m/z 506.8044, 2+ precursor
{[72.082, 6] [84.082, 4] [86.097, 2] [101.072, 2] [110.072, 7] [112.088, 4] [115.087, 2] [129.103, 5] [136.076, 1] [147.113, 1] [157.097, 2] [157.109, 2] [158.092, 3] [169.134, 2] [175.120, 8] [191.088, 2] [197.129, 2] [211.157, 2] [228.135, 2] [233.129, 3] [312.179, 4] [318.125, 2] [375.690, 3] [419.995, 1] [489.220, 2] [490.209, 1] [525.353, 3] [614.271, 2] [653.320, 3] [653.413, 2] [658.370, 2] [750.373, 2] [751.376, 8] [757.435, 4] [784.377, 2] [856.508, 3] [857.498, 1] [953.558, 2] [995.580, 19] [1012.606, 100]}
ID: RVVAVQQGR
Confidence: 90%
Other possibilities: none found
Modified residues: none
Chemical formula: C42H77N17O12
Error: +0.5 ppm
Explained intensity: 61%
Cleavages seen: 6 of 8
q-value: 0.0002
Organism: Streptomyces rimosus
Residues whose order the peaks leave open: A4-V5, Q7-G8
Explained peaks: 72.082 imm V, 101.072 imm Q, 112.088 imm R-NH3, 157.109 y1-H2O, 158.092 y1-NH3, 175.120 y1, 525.353 b5, 653.413 b6, 658.370 y6, 757.435 y7, 856.508 y8, 1012.606 precursor

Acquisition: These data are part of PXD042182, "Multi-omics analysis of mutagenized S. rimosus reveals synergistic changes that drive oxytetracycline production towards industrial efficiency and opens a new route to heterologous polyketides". Sample species: Streptomyces rimosus subsp. rimosus. Cleaved with trypsin. Spectrometer: Q Exactive HF. Peaks come from MaxQuant's processed lists, in which most multiply charged fragments are given as 1+.